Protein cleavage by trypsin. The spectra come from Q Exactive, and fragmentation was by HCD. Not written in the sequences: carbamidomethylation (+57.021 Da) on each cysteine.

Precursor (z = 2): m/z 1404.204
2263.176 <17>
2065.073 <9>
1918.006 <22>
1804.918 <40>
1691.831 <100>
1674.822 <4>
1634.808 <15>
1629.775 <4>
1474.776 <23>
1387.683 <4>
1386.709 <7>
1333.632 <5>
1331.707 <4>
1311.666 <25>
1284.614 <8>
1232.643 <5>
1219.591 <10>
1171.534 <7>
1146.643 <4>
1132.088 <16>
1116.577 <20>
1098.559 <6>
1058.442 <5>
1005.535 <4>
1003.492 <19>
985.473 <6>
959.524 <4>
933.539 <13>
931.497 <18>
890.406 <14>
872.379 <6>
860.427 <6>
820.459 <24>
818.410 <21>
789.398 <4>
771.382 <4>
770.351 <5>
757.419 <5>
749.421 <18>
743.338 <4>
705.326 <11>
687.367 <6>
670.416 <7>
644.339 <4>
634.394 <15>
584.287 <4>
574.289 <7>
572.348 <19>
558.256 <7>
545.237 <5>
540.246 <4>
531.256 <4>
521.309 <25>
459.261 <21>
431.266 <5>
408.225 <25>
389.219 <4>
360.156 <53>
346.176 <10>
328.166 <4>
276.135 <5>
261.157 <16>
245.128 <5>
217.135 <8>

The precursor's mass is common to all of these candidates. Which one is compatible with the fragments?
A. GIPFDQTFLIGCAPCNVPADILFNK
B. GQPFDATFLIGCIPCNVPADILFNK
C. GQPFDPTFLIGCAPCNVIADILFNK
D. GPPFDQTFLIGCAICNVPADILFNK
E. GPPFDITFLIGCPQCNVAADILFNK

C, peptide GQPFDPTFLIGCAPCNVIADILFNK.

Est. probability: 0.99
Explained peaks: 217.135 = int. PF-CO | 245.128 = int. PF | 261.157 = y2 | 328.166 = int. PTF-H2O | 346.176 = int. PTF | 360.156 = int. PFD | 408.225 = y3 | 431.266 = int. FLIG | 459.261 = int. PTFL | 521.309 = y4 | 545.237 = b5 | 558.256 = int. PFDPT | 572.348 = int. PTFLI | 584.287 = int. PCNVI | 634.394 = y5 | 705.326 = int. PFDPTF | 743.338 = b7 | 749.421 = y6 | 820.459 = y7 | 890.406 = b8 | 933.539 = y8 | 985.473 = b9-H2O | 1003.492 = b9 | 1098.559 = b10-H2O | 1116.577 = b10 | 1132.088 = y20²⁺ | 1311.666 = y23²⁺ | 1333.632 = b12 | 1386.709 = y12-NH3 | 1474.776 = y13 | 1634.808 = y14 | 1691.831 = y15 | 1804.918 = y16 | 1918.006 = y17 | 2065.073 = y18 | 2263.176 = y20